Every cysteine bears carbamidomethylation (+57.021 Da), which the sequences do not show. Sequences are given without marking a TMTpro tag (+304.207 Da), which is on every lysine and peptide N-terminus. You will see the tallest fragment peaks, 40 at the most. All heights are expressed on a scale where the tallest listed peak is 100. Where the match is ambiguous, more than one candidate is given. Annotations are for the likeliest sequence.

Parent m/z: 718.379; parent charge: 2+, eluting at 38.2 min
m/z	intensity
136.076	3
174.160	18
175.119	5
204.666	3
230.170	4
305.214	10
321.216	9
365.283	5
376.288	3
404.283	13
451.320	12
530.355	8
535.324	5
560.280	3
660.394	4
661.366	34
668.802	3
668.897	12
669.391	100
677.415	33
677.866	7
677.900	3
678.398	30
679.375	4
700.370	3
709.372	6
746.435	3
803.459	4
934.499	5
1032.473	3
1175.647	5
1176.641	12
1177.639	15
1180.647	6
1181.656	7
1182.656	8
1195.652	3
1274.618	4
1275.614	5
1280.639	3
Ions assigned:
451.320: y1
677.415: y3
1032.473: y6
404.283: b1
535.324: b2
660.394: y3-NH3
746.435: y4-H3PO4
803.459: y5-H3PO4
934.499: y6-H3PO4
661.366: b4-H3PO4
376.288: a1
669.391: p-H3PO4^2
709.372: p-H2O^2
305.214: tag ion
Possible identities:
1. VMGS[+79.9663]PEK (confidence 99%)
PTMs: phosphorylation on S4 | Formula: C47[13C]14H105N10[15N]4O20PS | Theoretical neutral mass: 1434.7439 Da | Intensity explained: 56% | Backbone bonds with an ion: 4 of 6 | Taxon: Mus musculus | Precursor neutral mass: 1434.743 Da | Residues the ladder does not order: G3-S4, P5-E6

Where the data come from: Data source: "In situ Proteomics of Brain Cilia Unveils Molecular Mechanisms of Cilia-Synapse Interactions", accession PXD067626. This one is from Mus musculus. Experimental condition: extract: streptavidin-enriched biotinylated proteins. Peptides were produced with trypsin as the protease. Fragmentation was carried out by HCD.